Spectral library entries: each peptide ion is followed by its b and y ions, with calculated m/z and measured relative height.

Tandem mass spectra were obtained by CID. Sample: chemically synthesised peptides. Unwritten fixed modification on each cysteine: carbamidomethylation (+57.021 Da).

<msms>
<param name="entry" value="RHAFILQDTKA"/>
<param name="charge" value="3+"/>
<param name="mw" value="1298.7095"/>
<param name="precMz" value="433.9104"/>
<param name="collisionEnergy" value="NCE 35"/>
<masses>625.357 491.267 562.283 512.273 313.182 319.198 675.367 338.187 369.724 541.791 256.640 394.729 365.204 605.838 738.441 281.645 572.311 788.451 294.167 218.150 468.263 503.782</masses>
<heights>999 771 714 542 514 514 485 428 400 314 228 228 200 143 143 114 114 114 86 57 29 29</heights>
<ion>"b5" "b8^2+" "y5" "b4" "b5^2+" "y3" "y6" "y6^2+" "b6^2+" "b9^2+" "b4^2+" "y7^2+" "b3" "b10^2+" "b6" "y5^2+" "y10^2+" "y7" "b2" "y2" "y8^2+" "y9^2+"</ion>
</msms>

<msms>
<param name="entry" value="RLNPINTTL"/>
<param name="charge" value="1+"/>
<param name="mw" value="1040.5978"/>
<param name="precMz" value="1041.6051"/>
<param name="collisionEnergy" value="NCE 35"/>
<masses>910.510 708.415 658.377 384.235 809.463 594.372 772.420 448.240 481.288 885.504 561.324</masses>
<heights>999 778 610 526 505 452 200 63 63 63 53</heights>
<ion>"b8" "b6" "y6" "b3" "b7" "b5" "y7" "y4" "b4" "y8" "y5"</ion>
</msms>

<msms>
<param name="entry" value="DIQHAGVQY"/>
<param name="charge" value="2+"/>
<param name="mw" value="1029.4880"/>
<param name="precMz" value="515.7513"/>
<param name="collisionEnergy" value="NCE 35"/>
<masses>849.421 425.214 721.363 182.081 494.236 310.140 802.384 458.238 466.230 361.185 622.294 229.118 674.326 565.273 401.696 409.208 357.177 311.651 537.267 283.140</masses>
<heights>999 889 519 220 190 170 170 140 130 110 110 100 100 80 70 70 50 40 30 20</heights>
<ion>"b8" "b8^2+" "b7" "y1" "b4" "y2" "y7" "y8^2+" "y4" "b7^2+" "b6" "b2" "y6" "b5" "y7^2+" "y3" "b3" "b6^2+" "y5" "b5^2+"</ion>
</msms>

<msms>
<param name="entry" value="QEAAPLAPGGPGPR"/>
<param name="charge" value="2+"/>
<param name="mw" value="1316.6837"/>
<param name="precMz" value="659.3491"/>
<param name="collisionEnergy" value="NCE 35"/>
<masses>918.516 637.342 459.761 400.183 708.379 681.357 989.505 1060.590 329.146 258.108 354.693 610.320 426.246 821.463 540.289</masses>
<heights>999 769 320 250 200 150 90 90 80 40 40 40 20 20 10</heights>
<ion>"y10" "y7" "y10^2+" "b4" "y8" "b7" "b11" "y12" "b3" "b2" "y8^2+" "b6" "y4" "y9" "y6"</ion>
</msms>

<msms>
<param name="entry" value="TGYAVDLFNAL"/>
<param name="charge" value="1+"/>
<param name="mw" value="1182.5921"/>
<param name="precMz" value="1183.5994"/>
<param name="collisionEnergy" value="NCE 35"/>
<masses>1052.505 867.425 981.468 720.356 607.272 791.430 862.467 464.250 692.361 1082.552 393.177 577.334 1025.530</masses>
<heights>999 290 220 190 110 60 60 30 30 30 20 20 20</heights>
<ion>"b10" "b8" "b9" "b7" "b6" "y7" "y8" "y4" "y6" "y10" "b4" "y5" "y9"</ion>
</msms>

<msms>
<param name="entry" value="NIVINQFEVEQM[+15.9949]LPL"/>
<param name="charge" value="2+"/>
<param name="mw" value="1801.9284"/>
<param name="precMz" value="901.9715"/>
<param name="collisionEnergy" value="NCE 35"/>
<masses>1574.788 1575.809 1363.656 1057.568 845.444 746.375 1186.610 958.499 617.333 829.457 1121.555 974.486 1461.704 327.203 440.287 1476.740 682.388 1314.669 1249.613 342.239 554.330 489.274</masses>
<heights>999 529 380 370 320 250 240 210 200 160 160 140 120 110 110 110 100 70 60 40 30 20</heights>
<ion>"b13" "y13" "y11" "b9" "y7" "y6" "b10" "b8" "y5" "b7" "y9" "y8" "b12" "b3" "b4" "y12" "b6" "b11" "y10" "y3" "b5" "y4"</ion>
</msms>

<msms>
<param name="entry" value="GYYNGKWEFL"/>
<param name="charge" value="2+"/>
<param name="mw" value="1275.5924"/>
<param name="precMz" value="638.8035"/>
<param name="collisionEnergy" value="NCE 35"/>
<masses>610.293 573.256 998.437 528.761 279.170 893.452 594.292 683.315 779.409 1145.505 1056.515</masses>
<heights>999 458 250 208 166 125 83 83 83 83 42</heights>
<ion>"y9^2+" "b9^2+" "b8" "y8^2+" "y2" "y7" "y4" "b6" "y6" "b9" "y8"</ion>
</msms>

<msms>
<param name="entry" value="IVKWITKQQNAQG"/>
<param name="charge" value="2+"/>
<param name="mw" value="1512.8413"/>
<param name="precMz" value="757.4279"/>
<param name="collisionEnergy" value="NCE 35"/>
<masses>719.912 874.438 987.522 1173.601 651.352 640.418 527.334 741.466 655.883 773.390 869.561 1125.678 645.295 700.886 1310.758 997.619 620.364 341.255 1239.721 499.313 517.237 563.343 1301.696 371.237 389.178 437.723 587.304 275.135 494.265</masses>
<heights>999 963 690 690 654 545 527 436 381 327 309 236 218 218 218 164 145 109 109 91 91 73 73 54 54 54 54 36 18</heights>
<ion>"b12^2+" "y8" "y9" "y10" "y11^2+" "b5" "b4" "b6" "b11^2+" "y7" "b7" "b9" "y6" "y12^2+" "b11" "b8" "b10^2+" "b3" "b10" "b8^2+" "y5" "b9^2+" "y11" "b6^2+" "y4" "y8^2+" "y10^2+" "y3" "y9^2+"</ion>
</msms>

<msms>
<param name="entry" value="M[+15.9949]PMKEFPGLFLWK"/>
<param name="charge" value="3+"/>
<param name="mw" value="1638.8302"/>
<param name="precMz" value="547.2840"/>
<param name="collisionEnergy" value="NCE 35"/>
<masses>430.755 524.254 593.345 746.905 780.342 763.450 504.231 446.276 860.503 390.675 698.378 439.201 633.273 467.712 706.429 597.788 333.192 654.330 297.176 245.095 353.718 382.229 934.416 223.642 568.811</masses>
<heights>999 520 394 394 352 324 281 253 253 225 197 183 155 141 113 98 84 84 70 56 56 56 28 14 14</heights>
<ion>"y7^2+" "b9^2+" "y4" "y12^2+" "b6" "y6" "b4" "y3" "y7" "b6^2+" "y11^2+" "b7^2+" "b5" "b8^2+" "y5" "b10^2+" "y2" "b11^2+" "y4^2+" "b2" "y5^2+" "y6^2+" "b8" "y3^2+" "y9^2+"</ion>
</msms>

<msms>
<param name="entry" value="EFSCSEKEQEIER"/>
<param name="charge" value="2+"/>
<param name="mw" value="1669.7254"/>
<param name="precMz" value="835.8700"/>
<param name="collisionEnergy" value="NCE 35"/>
<masses>697.814 803.389 771.349 931.484 674.347 654.298 1147.559 1060.527 417.246 546.288 997.393 1394.622 1496.621 1125.452 1307.590 304.162 574.283 740.256 1254.494 466.246 868.351 1367.578 748.814 364.150 524.181 611.213</masses>
<heights>999 759 739 649 390 370 370 240 180 160 110 90 90 80 80 70 60 60 60 40 40 40 20 10 10 10</heights>
<ion>"y11^2+" "y6" "y12^2+" "y7" "y5" "y10^2+" "y9" "y8" "y3" "y4" "b8" "y11" "b12" "b9" "y10" "y2" "y9^2+" "b6" "b10" "y7^2+" "b7" "b11" "b12^2+" "b3" "b4" "b5"</ion>
</msms>

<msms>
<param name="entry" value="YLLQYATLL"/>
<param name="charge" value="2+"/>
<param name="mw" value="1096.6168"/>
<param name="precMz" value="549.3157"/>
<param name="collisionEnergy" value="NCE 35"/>
<masses>752.398 518.297 966.529 580.334 346.234 853.445 681.361 417.271 245.186 390.239 708.393 277.155 821.477</masses>
<heights>999 719 609 599 559 460 440 280 210 100 80 70 20</heights>
<ion>"b6" "b4" "b8" "y5" "y3" "b7" "b5" "y4" "y2" "b3" "y6" "b2" "y7"</ion>
</msms>

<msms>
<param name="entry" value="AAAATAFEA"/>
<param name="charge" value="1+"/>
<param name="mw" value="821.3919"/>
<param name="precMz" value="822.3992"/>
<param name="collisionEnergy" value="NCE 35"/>
<masses>733.352 604.309 457.241 538.251 680.325 609.288 386.203 285.156 366.166</masses>
<heights>999 380 170 60 60 50 40 10 10</heights>
<ion>"b8" "b7" "b6" "y5" "y7" "y6" "b5" "b4" "y3"</ion>
</msms>